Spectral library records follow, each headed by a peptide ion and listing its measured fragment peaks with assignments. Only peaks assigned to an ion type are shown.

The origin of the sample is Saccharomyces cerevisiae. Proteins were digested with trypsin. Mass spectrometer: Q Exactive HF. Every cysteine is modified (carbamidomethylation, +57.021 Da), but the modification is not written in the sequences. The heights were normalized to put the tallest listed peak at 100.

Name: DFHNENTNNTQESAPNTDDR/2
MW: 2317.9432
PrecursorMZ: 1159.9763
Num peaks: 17
175.119 61 y(1)
252.109 12 internal HN
285.134 13 internal FH
290.145 96 y(2)
382.149 56 b(3)-H2O
400.161 83 b(3)
428.176 11 internal PNTD
514.203 37 b(4)
700.290 20 y(6)-NH3
717.314 100 y(6)
757.295 12 b(6)
788.351 38 y(7)
875.383 60 y(8)
1004.423 38 y(9)
1114.479 11 y(10)-H2O
1233.531 15 y(11)
1461.619 17 y(13)
Reliability: 99%

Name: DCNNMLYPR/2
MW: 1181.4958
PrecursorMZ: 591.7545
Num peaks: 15
86.097 100 imm. L/I
104.053 13 imm. M
136.076 47 imm. Y
175.119 45 y(1)
248.070 5 a(2)
255.145 27 y(2)-NH3
261.124 6 internal YP
272.172 45 y(2)
276.064 20 b(2)
360.133 10 internal NNM
435.234 35 y(3)
548.319 33 y(4)
679.359 14 y(5)
793.401 12 y(6)
907.441 16 y(7)
Reliability: 99%

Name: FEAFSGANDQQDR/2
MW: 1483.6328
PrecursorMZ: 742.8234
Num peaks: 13
120.081 100 imm. F
158.092 7 y(1)-NH3
175.119 55 y(1)
249.123 62 a(2)
277.118 73 b(2)
348.156 20 b(3)
546.264 34 y(4)
661.290 6 y(5)
775.330 15 y(6)
903.386 26 y(8)
990.421 32 y(9)
1137.496 15 y(10)
1208.534 17 y(11)
Reliability: 99%

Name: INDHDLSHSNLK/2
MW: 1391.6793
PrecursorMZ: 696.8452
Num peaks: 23
110.072 100 imm. H
129.102 48 y(1)-H2O
147.113 42 y(1)
202.082 13 internal SN
225.098 16 internal SH
228.135 7 b(2)
253.093 34 internal DH
260.196 16 y(2)
316.149 10 internal DLS
339.141 10 internal HSN
368.119 11 internal DHD
374.239 14 y(3)
452.225 12 internal HSNL
461.271 13 y(4)
482.163 10 internal NDHD
501.224 9 b(9)-H2O^2
558.244 13 b(10)-H2O^2
567.251 12 b(10)^2
595.247 28 b(5)
598.332 12 y(5)
685.367 8 y(6)
798.446 10 y(7)
913.472 29 y(8)
Reliability: 99%

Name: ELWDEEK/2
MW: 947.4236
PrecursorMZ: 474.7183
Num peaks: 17
84.081 22 imm. K-NH3
86.097 100 imm. L/I
102.055 16 a(1)
129.102 28 y(1)-H2O
147.113 27 y(1)
159.092 80 imm. W
215.139 85 a(2)
243.134 6 b(2)
245.077 11 internal DE
258.145 25 y(2)-H2O
276.155 20 y(2)
302.113 9 internal WD
345.142 9 y(5)-NH3^2
387.187 25 y(3)-H2O
405.197 7 y(3)
520.225 23 y(4)
706.303 7 y(5)
Reliability: 99%